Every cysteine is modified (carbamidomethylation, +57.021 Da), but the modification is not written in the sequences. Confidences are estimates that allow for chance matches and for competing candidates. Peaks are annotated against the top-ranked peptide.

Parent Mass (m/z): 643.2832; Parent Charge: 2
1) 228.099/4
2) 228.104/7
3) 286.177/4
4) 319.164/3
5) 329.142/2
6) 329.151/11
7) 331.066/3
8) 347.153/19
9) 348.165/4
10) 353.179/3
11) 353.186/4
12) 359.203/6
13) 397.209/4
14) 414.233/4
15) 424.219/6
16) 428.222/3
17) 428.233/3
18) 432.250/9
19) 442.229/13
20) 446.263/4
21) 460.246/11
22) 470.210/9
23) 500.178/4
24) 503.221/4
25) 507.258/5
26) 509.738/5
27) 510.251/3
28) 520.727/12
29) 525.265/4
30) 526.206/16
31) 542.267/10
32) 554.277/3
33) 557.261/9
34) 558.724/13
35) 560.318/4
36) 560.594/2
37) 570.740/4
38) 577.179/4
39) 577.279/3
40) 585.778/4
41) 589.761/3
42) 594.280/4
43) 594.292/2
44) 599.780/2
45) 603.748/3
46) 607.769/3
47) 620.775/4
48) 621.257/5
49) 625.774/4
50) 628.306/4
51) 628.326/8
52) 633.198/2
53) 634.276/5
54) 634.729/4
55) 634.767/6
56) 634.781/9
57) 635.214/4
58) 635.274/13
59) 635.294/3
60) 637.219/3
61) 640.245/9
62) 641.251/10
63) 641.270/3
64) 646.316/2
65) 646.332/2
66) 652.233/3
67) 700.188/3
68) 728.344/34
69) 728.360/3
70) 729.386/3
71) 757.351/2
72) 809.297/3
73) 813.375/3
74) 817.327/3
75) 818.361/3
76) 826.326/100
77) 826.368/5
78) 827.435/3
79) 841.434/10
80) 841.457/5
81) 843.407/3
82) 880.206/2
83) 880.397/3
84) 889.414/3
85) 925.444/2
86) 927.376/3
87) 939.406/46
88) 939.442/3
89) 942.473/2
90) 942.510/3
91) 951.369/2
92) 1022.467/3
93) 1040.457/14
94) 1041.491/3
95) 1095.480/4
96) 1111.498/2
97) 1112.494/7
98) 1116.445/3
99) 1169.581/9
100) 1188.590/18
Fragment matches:
* 359.203 = y3
* 526.206 = y4
* 640.245 = y5
* 826.326 = y6
* 939.406 = y7
* 470.210 = y7^2
* 1040.457 = y8
* 520.727 = y8^2
* 1111.498 = y9
* 347.153 = b4
* 460.246 = b5
* 646.316 = b6
* 927.376 = b8
* 428.222 = y4-98
* 542.267 = y5-98
* 728.344 = y6-98
* 809.297 = y6-17
* 841.434 = y7-98
* 942.473 = y8-98
* 507.258 = y9-98^2
* 228.099 = b3-18
* 329.142 = b4-18
* 442.229 = b5-18
* 628.306 = b6-18
* 594.292 = precursor-98^2
* 634.276 = precursor-18^2
* 634.767 = precursor-17^2
* 286.177 = internal-ATL
Assignment: SSATLWNS[+79.9663]PSR
Assignment confidence: 98%
Other possibilities: none
Modified residues: phosphorylation on S8; Chemical formula: C51H81N16O21P; Calculated mass: 1284.5500 Da; Source protein: MAP7 domain-containing protein 1 (MAP7D1, Q3KQU3); Protein positions: 273-283; Species: Homo sapiens; Neutral mass: 1284.552 Da

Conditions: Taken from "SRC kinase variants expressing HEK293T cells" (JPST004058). Organism: Homo sapiens. Conditions of this sample: strain: HEK293T; material: cell lysate; extract: TiO2 phosphopeptide enrichment. Digestion was done with trypsin.